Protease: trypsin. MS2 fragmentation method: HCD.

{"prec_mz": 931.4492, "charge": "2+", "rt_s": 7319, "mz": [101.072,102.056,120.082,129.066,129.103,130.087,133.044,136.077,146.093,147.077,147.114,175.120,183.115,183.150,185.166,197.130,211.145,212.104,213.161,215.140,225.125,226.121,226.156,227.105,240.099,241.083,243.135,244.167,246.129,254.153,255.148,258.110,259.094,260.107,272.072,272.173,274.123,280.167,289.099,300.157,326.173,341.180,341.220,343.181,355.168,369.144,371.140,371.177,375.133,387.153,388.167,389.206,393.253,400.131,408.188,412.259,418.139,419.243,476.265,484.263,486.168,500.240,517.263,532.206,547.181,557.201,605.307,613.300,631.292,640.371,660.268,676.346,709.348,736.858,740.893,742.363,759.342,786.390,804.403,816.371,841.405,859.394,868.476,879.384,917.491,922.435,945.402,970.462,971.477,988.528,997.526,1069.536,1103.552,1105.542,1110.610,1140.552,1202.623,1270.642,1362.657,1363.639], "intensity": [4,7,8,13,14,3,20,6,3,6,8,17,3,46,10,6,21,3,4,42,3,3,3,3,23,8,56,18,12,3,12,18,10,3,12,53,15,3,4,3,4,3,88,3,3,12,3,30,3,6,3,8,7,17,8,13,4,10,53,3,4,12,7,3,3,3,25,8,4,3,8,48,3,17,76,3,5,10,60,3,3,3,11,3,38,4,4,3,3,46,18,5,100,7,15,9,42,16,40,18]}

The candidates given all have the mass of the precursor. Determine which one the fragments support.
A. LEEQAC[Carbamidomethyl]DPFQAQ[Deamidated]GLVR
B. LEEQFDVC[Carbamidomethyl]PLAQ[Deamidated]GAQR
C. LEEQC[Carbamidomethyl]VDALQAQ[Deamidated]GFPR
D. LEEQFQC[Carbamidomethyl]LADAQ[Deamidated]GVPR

C.

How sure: very strong, 99%
Explained peaks:
101.072  immonium Q
102.056  immonium E
120.082  immonium F
133.044  immonium C(cam)
175.120  y1
215.140  a2
225.125  b2-H2O
240.099  internal EQ-H2O
241.083  internal EE-H2O
243.135  b2
255.148  y2-NH3
258.110  internal EQ
259.094  internal EE
260.107  internal C[Carbamidomethyl]V
272.173  y2
289.099  internal QC[Carbamidomethyl]
300.157  internal DAL
369.144  internal EEQ-H2O
375.133  internal C[Carbamidomethyl]VD
387.153  internal EEQ
388.167  internal QC[Carbamidomethyl]V
400.131  internal EQC[Carbamidomethyl]-H2O
418.139  internal EQC[Carbamidomethyl]
419.243  y3
476.265  y4
500.240  b4
547.181  internal EEQC[Carbamidomethyl]
605.307  y5
660.268  b5
676.346  y6
736.858  y13-H2O++
759.342  b6
804.403  y7
917.491  y8
922.435  p-H2O++
945.402  b8
988.528  y9
1103.552  y10
1202.623  y11
1362.657  y12